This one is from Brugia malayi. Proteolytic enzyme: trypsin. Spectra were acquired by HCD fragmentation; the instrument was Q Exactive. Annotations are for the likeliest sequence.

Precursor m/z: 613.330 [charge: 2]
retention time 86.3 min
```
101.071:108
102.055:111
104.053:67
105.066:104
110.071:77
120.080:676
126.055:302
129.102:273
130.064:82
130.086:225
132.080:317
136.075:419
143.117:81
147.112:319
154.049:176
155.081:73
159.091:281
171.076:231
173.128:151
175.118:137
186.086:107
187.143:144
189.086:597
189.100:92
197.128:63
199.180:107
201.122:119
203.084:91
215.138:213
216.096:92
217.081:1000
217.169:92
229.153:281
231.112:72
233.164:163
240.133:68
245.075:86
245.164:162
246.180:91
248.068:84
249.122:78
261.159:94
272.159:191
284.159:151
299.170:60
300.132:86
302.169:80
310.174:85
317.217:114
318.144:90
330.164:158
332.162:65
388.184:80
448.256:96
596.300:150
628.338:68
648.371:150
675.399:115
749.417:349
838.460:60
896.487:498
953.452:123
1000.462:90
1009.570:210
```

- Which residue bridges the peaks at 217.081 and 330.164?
  The residue mass of leucine or isoleucine (L/I) is 113.084, which matches the gap of 113.083.

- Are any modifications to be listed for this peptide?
  None.

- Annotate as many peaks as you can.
  147.112 = y1 +K | 246.180 = y2 +V | 317.217 = y3 +A | 448.256 = y4 +M | 648.371 = y6 +SL | 749.417 = y7 +T | 896.487 = y8 +F | 1009.570 = y9 +I | 217.081 = b2 +SE | 330.164 = b3 +I | 129.102 = y1-18 | 130.086 = y1-17 | 229.153 = y2-17 | 189.086 = a2 | 302.169 = a3 | 173.128 = int SL-28 | 201.122 = int SL | 203.084 = int MA | 231.112 = int FT-18 | 233.164 = int IF-28 | 249.122 = int FT | 261.159 = int IF | 332.162 = int SLM | 102.055 = E immonium | 104.053 = M immonium | 120.080 = F immonium

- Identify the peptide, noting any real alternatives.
  SEIFTSLMAVK, probability 99%